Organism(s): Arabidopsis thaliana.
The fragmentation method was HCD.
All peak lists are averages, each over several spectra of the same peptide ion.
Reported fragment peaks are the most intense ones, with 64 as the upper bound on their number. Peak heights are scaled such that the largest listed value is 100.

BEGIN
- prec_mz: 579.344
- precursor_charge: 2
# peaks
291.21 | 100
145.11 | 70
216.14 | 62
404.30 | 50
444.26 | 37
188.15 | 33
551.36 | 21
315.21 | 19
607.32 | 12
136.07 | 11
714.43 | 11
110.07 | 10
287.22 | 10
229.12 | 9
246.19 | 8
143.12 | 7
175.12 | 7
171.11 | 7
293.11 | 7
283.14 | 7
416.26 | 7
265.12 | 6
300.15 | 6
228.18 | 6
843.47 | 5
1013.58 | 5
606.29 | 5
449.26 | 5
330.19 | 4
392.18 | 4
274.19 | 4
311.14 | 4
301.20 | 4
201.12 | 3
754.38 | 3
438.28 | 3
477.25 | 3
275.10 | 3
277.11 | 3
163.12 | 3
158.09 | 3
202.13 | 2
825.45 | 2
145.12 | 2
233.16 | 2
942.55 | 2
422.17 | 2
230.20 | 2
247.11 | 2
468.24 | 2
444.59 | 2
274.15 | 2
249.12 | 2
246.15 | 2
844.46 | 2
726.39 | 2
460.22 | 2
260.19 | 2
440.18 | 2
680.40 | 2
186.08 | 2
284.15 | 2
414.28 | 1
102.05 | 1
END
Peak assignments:
imm. E: 102.05
imm. Y: 136.07
tag ion: 145.11
a1: 188.15
int. VE-CO: 201.12
b1: 216.14
int. VE: 229.12
int. EY-CO: 265.12
y1-NH3: 274.19
int. EY-H2O: 275.10
int. YF-CO: 283.14
int. YF-CO isotope: 284.15
a2: 287.22
y1: 291.21
int. EY: 293.11
int. YF: 311.14
b2: 315.21
int. VEY: 392.18
y2: 404.30
a3: 416.26
int. EYF-H2O: 422.17
int. EYF: 440.18
b3: 444.26
y3: 551.36
b4: 607.32
y4: 714.43
a5: 726.39
b5: 754.38
y5-H2O: 825.45
y5: 843.47
y5 isotope: 844.46
Putative peptide: [iTRAQ4plex]-AVEYFLK[iTRAQ4plex] 0.99
Molecular formula: C51[13C]6H88N10[15N]2O13
Intensity explained: 81%